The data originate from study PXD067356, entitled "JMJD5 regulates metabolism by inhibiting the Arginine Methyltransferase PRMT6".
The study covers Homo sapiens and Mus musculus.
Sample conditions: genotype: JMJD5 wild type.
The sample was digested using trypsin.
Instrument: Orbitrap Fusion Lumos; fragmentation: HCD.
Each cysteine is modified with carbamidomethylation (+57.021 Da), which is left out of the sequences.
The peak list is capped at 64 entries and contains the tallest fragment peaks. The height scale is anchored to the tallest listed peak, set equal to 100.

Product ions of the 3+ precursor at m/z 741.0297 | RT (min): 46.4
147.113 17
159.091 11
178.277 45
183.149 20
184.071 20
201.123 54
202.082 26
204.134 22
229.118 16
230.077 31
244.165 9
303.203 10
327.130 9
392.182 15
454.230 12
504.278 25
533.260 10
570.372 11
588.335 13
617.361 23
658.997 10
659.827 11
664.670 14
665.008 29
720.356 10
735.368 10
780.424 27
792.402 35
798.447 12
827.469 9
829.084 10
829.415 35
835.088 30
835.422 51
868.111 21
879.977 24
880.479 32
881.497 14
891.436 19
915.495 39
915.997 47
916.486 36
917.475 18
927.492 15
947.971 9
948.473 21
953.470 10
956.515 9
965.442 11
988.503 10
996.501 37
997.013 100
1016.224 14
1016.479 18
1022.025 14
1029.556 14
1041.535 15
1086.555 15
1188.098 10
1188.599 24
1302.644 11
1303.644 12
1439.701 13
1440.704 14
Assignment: NDPLNEVHNFNFYLSNVGK - confident, 99%
Chemical formula: C100H145N27O31; Precursor error: +3.3 ppm; Bond coverage: 14 of 18; Source protein: RNA polymerase II elongation factor ELL2 (ELL2, O00472); Position in protein: 72-90; Species: Homo sapiens; Residues whose order the peaks leave open: N1-D2, N5-V7, S15-N16
Identified fragments: y1 (147.113), a2 (202.082), y2 (204.134), b2 (230.077), y3 (303.203), b3 (327.130), int. PLNE (454.230), y5 (504.278), y6 (617.361), y17^3+ (664.670), y17^3+ M+1 (665.008), y12^2+ (720.356), y7 (780.424), y15^2+ (891.436), y8 (927.492), y16^2+ (947.971), y17^2+ (996.501), y9 (1041.535), y10 (1188.599), y11 (1302.644), y11 M+1 (1303.644), y12 (1439.701), y12 M+1 (1440.704)